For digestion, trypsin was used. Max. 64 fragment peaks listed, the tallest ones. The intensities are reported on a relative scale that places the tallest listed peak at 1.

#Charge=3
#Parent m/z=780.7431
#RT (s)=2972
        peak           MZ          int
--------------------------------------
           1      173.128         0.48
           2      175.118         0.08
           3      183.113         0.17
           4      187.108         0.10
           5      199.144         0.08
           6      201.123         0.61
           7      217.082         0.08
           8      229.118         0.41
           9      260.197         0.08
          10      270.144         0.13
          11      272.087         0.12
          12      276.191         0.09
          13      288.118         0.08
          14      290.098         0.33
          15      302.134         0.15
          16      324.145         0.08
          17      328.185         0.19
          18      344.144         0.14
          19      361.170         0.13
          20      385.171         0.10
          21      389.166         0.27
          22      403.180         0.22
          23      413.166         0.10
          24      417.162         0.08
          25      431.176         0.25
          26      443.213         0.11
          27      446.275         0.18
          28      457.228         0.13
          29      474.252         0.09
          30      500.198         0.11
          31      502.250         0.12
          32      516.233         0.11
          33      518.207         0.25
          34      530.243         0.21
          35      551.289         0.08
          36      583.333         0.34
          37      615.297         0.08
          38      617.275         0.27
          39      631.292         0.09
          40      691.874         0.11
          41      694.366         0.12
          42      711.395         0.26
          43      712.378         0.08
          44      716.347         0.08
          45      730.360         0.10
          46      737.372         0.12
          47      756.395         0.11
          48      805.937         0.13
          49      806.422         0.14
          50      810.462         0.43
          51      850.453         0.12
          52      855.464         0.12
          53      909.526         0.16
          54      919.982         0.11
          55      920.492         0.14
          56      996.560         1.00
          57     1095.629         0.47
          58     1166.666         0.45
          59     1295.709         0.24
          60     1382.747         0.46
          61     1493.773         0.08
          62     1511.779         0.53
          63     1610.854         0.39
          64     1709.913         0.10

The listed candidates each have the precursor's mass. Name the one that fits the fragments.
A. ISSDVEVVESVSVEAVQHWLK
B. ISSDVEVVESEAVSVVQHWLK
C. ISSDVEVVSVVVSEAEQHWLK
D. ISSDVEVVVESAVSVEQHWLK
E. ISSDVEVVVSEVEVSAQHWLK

The answer is B. b and y ions with a match: 20 for A, 24 for B, 16 for C, 16 for D and 16 for E.

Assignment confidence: very strong
Peak annotations:
| m/z | ion |
|---|---|
| 173.128 | a2+ |
| 183.113 | b2-H2O+ |
| 187.108 | internal VS |
| 199.144 | internal VV |
| 201.123 | b2+ |
| 217.082 | internal ES |
| 229.118 | internal VE |
| 260.197 | y2+ |
| 270.144 | b3-H2O+ |
| 272.087 | internal SSD-H2O |
| 288.118 | internal SEA |
| 290.098 | internal SSD |
| 302.134 | internal SDV |
| 324.145 | internal HW |
| 328.185 | internal VEV |
| 344.144 | internal DVE |
| 385.171 | b4-H2O+ |
| 389.166 | internal SSDV |
| 403.180 | b4+ |
| 417.162 | internal ESEA |
| 431.176 | internal SDVE |
| 443.213 | internal DVEV |
| 446.275 | y3+ |
| 457.228 | internal EVVE |
| 474.252 | a5+ |
| 502.250 | b5+ |
| 583.333 | y4+ |
| 631.292 | b6+ |
| 691.874 | y12++ |
| 694.366 | y5-NH3+ |
| 711.395 | y5+ |
| 730.360 | b7+ |
| 756.395 | y13++ |
| 805.937 | y14++ |
| 810.462 | y6+ |
| 855.464 | y15++ |
| 909.526 | y7+ |
| 919.982 | y16++ |
| 920.492 | y16++ 13C |
| 996.560 | y8+ |
| 1095.629 | y9+ |
| 1166.666 | y10+ |
| 1295.709 | y11+ |
| 1382.747 | y12+ |
| 1493.773 | y13-H2O+ |
| 1511.779 | y13+ |
| 1610.854 | y14+ |
| 1709.913 | y15+ |